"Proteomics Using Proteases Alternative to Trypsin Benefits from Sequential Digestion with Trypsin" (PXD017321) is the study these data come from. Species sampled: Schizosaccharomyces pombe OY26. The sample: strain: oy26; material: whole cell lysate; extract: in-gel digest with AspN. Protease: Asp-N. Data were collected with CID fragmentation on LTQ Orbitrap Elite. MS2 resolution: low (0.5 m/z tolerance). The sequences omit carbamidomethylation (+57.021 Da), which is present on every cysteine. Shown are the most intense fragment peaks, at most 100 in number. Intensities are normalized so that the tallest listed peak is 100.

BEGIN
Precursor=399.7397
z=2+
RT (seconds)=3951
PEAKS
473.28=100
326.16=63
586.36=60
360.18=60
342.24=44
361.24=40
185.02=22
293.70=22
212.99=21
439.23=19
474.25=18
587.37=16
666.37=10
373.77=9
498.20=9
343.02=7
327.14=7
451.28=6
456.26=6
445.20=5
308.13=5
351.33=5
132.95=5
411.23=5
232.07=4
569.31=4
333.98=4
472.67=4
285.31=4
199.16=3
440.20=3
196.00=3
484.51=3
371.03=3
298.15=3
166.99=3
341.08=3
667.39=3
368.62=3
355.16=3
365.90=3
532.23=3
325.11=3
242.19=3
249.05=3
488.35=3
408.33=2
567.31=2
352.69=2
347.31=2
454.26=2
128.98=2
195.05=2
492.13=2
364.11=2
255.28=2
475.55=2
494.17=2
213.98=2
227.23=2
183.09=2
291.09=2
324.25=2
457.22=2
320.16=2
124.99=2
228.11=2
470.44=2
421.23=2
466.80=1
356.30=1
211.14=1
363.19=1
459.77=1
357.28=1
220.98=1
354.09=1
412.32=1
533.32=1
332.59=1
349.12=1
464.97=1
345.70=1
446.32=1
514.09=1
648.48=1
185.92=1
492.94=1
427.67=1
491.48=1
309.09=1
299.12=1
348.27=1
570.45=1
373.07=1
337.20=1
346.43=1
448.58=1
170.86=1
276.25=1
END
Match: DPLIKVN
How sure: 0.99
Not ruled out: -
Modified residues: none
Monoisotopic mass: 797.4647 Da
Precursor error: +0.2 ppm
Share of listed intensity explained: 70%
Cleavages seen: 5 of 6
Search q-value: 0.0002
Observed mass: 797.465 Da
Order not shown by the fragments: D1-P2
Fragment ions:
- y1, 132.95
- y2, 232.07
- y3, 360.18
- y4, 473.28
- y5, 586.36
- y5++, 293.70
- b2, 212.99
- b3, 326.16
- b4, 439.23
- b5, 567.31
- b6, 666.37
- y4-NH3, 456.26
- y5-NH3, 569.31
- b2-H2O, 195.05
- b3-H2O, 308.13
- a2, 185.02
- a3, 298.15
- a4, 411.23
- y6++ or y3-H2O, 342.24
- b4 isotope, 440.20
- y4-NH3 isotope, 457.22
- y4 isotope, 474.25
- y5-NH3 isotope, 570.45
- y5 isotope, 587.37
- b6 isotope, 667.39